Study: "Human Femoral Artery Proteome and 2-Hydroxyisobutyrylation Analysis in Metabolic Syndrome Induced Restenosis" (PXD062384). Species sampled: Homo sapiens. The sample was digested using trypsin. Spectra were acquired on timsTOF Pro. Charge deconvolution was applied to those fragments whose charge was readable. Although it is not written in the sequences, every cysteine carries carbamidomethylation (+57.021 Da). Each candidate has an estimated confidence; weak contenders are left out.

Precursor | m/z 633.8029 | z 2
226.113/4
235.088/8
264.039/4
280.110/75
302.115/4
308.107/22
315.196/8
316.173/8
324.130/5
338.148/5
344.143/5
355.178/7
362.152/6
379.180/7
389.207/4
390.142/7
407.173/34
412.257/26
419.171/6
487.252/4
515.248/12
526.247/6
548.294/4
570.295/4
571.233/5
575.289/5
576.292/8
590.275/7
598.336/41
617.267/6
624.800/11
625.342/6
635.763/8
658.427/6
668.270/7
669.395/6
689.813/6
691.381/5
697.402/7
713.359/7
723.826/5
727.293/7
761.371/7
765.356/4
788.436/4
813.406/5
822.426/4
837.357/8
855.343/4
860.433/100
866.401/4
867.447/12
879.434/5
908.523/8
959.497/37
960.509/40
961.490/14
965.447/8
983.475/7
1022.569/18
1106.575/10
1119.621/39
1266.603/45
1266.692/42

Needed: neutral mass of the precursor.
1265.591 Da, i.e. (m/z − 1.00728) × 2.

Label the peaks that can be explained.
y4 412.257; y5 +W 598.336; y6 +D 713.359; y7 +F 860.433; y8 +V 959.497; y9 +F 1106.575; b2 +CF 308.107; b3 +V 407.173; b6 +FDW 855.343; a2 280.110; a3 379.180; precursor-H2O^2 624.800; precursor 1266.603; internal-DW 302.115; internal-WPA 355.178; y8 isotope 960.509

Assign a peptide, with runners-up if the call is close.
CFVFDWPAPK
Estimated confidence: 99%